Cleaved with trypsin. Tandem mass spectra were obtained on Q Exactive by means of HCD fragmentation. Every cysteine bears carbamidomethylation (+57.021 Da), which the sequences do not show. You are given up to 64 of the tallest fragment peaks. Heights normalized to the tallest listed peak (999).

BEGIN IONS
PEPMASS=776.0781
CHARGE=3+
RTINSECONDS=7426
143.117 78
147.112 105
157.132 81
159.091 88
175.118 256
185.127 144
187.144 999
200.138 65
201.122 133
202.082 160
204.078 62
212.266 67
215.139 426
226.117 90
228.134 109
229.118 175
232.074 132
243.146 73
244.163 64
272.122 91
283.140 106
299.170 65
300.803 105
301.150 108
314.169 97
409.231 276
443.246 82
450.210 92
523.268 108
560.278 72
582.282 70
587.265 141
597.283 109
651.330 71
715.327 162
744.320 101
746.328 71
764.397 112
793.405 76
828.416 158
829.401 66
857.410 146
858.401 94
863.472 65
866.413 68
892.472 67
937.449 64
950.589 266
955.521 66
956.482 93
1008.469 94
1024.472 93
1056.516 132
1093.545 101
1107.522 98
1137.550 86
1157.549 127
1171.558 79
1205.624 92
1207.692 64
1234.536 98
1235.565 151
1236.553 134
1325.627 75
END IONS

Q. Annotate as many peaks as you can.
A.
m/z 175.118: y1
m/z 715.327: y5
m/z 202.082: b2
m/z 828.416: y6
m/z 587.265: y4
m/z 1056.516: y8
m/z 523.268: y4-CH4SO
m/z 301.150: b3
m/z 283.140: b3-H2O
m/z 450.210: y3
m/z 651.330: y5-CH4SO
m/z 892.472: y15++
m/z 955.521: b9

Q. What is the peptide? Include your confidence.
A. NSVNKLDLATLTEVLQHQM[Oxidation]R (almost certain, 99%)

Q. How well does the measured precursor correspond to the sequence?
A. +0.6 ppm, based on a calculated m/z of 776.0776.